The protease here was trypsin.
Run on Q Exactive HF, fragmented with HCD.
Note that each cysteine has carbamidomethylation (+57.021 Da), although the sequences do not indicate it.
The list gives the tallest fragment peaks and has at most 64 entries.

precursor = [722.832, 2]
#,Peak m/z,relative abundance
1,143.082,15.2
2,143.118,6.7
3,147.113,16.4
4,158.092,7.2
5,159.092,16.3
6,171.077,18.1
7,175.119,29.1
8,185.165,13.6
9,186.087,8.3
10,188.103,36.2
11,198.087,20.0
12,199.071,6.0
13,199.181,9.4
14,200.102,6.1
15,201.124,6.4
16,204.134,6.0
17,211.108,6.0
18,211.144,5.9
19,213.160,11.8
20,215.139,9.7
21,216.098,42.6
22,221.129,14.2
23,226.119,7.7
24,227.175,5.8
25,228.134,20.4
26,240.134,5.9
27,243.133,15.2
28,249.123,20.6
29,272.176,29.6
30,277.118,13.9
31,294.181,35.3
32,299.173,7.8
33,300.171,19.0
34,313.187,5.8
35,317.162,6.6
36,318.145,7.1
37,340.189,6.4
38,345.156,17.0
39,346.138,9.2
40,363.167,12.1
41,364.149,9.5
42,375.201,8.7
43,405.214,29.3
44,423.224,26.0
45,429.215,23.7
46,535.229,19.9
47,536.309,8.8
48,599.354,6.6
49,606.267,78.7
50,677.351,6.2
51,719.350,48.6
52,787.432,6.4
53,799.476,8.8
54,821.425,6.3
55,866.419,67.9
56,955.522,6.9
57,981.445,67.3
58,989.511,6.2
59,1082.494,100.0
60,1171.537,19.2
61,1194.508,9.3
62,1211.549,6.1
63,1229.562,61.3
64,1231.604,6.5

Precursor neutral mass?
Mass (neutral) 1443.649 Da, computed as (m/z − 1.00728) × 2.

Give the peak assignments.
y1+ +R	175.12
y3+ +AE	375.20
y4+ +C	535.23
y5+ +A	606.27
y6+ +I	719.35
y7+ +F	866.42
y8+ +D	981.45
y9+ +T	1082.49
y10+ +F	1229.56
b2+ +NT	216.10
b3+ +F	363.17
y1-NH3+	158.09
y10-H2O+	1211.55
b2-H2O+	198.09
b2-NH3+	199.07
b3-H2O+	345.16
b3-NH3+	346.14
a2+	188.10
internal-TF-CO	221.13
internal-TF	249.12
internal-FTD	364.15

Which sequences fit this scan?
NTFTDFIACAER
Assignment confidence: confident, 99%